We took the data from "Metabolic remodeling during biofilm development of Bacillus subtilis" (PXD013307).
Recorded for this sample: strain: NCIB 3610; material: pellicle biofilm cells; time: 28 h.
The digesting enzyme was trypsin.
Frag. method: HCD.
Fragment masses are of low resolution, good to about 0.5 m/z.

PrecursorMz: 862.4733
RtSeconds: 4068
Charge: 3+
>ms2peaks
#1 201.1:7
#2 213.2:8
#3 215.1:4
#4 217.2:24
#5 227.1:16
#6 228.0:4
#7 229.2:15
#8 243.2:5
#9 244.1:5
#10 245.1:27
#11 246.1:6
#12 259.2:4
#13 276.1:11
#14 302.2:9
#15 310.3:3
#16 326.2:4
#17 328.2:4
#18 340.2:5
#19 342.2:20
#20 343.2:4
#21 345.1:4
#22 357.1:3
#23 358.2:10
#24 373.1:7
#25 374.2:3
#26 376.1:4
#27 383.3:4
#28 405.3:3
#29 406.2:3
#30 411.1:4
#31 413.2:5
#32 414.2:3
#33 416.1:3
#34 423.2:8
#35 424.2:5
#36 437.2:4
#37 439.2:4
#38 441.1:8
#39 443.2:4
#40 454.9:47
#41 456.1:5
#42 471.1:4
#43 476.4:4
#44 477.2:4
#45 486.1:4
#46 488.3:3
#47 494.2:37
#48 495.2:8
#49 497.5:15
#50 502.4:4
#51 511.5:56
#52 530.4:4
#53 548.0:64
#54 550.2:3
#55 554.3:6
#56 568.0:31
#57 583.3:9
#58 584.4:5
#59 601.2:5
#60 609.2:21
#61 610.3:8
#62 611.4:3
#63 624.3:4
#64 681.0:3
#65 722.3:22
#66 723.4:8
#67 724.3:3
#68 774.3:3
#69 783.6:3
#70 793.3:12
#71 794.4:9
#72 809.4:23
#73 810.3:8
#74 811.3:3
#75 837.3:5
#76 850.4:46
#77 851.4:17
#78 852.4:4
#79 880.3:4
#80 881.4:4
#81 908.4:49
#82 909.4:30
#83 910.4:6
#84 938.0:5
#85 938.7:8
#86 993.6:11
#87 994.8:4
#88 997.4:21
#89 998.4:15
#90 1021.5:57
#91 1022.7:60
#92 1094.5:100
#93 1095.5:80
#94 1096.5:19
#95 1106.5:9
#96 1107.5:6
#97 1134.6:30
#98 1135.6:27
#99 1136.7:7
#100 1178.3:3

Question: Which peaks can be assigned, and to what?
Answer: 276.1 y(2) +TR, 423.2 y(3) +F, 494.2 y(4) +A, 609.2 y(5) +D, 722.3 y(6) +L, 793.3 y(7) +A, 850.4 y(8) +G, 997.4 y(9) +F, 1094.5 y(10) +P, 548.0 y(10)++, 583.3 b(5), 809.4 b(7) +PE, 908.4 b(8) +V, 454.9 b(8)++, 1021.5 b(9) +L, 511.5 b(9)++, 1134.6 b(10) +L, 568.0 b(10)++, 624.3 b(11)++ +L, 477.2 y(4)-NH3, 437.2 b(4)-NH3, 495.2 y(4) M+1, 610.3 y(5) M+1, 723.4 y(6) M+1, 810.3 b(7) M+1, 851.4 y(8) M+1, 909.4 b(8) M+1, 998.4 y(9) M+1, 1095.5 y(10) M+1, 1135.6 b(10) M+1

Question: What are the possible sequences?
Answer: ALLREPEVLLLDEPFGALDAFTR (99%)